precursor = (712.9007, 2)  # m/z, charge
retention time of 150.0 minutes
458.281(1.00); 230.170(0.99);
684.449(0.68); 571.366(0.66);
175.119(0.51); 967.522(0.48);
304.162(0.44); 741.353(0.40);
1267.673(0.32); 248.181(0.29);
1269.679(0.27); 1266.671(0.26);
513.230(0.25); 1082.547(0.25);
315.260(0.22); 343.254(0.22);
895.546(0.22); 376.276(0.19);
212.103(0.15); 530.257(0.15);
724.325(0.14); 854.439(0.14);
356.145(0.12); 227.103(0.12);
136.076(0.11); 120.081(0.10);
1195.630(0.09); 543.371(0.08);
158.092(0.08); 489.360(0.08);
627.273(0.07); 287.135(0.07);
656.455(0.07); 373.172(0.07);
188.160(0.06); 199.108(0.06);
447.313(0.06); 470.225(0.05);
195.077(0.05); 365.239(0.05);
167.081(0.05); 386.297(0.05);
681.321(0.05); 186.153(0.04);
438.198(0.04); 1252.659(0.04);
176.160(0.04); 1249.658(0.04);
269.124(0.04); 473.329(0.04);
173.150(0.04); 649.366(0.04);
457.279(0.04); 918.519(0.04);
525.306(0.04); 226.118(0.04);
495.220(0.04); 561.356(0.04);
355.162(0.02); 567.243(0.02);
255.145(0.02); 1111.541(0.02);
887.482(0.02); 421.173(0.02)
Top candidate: [+229.1629]-IDIIPNPQ[+0.9840]ER
Confidence: very high
Formula: C60[13C]4H106N15[15N]O20
Theoretical neutral mass: 1423.7874 Da
Error: -0.4 ppm
Explained intensity: 73%
Labelled peaks: 158.092 is y1-NH3; 175.119 is y1; 199.108 is int. PQ[+0.9840]-CO; 212.103 is int. PN; 227.103 is int. PQ[+0.9840]; 230.170 is cleaved tag; 287.135 is y2-NH3; 304.162 is y2; 315.260 is a1; 343.254 is b1; 356.145 is int. PQ[+0.9840]E; 438.198 is int. PNPQ[+0.9840]; 458.281 is b2; 513.230 is y4-NH3; 530.257 is y4; 543.371 is a3; 567.243 is int. PNPQ[+0.9840]E; 571.366 is b3; 627.273 is y5-NH3; 656.455 is a4; 684.449 is b4; 724.325 is y6-NH3; 741.353 is y6; 854.439 is y7; 895.546 is b6; 967.522 is y8; 1082.547 is y9

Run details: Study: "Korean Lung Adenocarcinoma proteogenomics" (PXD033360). This sample is of Homo sapiens origin. Recorded for this sample: material: lung tissue; clinical group: never-smoker lung adenocarcinoma without EGFR or ALK alteration; extract: tryptic peptides, high-pH reversed-phase fraction, global proteome; fraction: 11. Digestion of the proteins employed trypsin. Instrument used: Q Exactive. Fragmentation used: HCD.